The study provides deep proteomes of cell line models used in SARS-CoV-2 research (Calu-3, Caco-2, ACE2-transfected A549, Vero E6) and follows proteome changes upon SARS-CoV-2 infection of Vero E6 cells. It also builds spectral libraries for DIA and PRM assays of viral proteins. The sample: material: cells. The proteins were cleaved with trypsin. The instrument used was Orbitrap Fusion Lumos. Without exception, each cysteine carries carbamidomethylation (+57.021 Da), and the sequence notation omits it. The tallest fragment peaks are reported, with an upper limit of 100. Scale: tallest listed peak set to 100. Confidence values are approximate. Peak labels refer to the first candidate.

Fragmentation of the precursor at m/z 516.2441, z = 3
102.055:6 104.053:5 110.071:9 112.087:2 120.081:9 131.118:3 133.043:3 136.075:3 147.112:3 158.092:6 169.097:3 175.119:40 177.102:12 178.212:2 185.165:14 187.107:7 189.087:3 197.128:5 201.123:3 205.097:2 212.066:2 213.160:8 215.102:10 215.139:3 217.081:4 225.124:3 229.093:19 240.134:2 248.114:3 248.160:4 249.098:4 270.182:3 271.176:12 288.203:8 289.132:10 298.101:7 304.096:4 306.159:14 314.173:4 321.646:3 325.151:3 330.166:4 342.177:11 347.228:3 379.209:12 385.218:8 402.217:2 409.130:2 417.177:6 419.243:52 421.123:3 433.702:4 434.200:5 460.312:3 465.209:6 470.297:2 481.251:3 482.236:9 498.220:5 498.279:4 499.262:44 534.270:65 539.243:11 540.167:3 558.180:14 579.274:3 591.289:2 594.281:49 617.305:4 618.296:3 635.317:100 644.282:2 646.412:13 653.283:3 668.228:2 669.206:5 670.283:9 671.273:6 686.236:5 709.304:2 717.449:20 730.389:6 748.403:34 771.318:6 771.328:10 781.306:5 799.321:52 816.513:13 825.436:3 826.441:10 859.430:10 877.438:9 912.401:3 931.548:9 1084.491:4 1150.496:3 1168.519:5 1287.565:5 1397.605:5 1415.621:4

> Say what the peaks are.
  175.119 y1
  306.159 y2
  419.243 y3
  534.270 y4
  635.317 y5
  748.403 y6
  877.438 y7
  1168.519 y9
  653.283 y10++
  379.209 b3
  539.243 b4
  670.283 b5
  799.321 b6
  912.401 b7
  158.092 y1-NH3
  289.132 y2-NH3
  402.217 y3-NH3
  617.305 y5-H2O
  618.296 y5-NH3
  730.389 y6-H2O
  859.430 y7-H2O
  1150.496 y9-H2O
  1287.565 y10-H2O
  644.282 y10-H2O++
  1415.621 y11-H2O
  225.124 b2-NH3
  781.306 b6-H2O
  498.220 b8-H2O++
  771.328 a6
  189.087 internal TD-CO
  197.128 internal LT-H2O
  215.139 internal LT
  217.081 internal TD
  330.166 internal LTD
  421.123 internal CME
  558.180 internal HCME
  102.055 imm(E)
  104.053 imm(M)
  110.071 imm(H)
  112.087 imm(R-NH3)
  133.043 imm(C(cam))

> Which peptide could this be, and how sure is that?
{"LQHCMELTDLMR": "almost certain, 99%"}

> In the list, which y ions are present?
y1, y2, y3, y4, y5, y6, y7, y9 and y10.

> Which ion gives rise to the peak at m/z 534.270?
Assignment for m/z 534.270: y4, i.e. the last 4 residues (DLMR), charge 1+.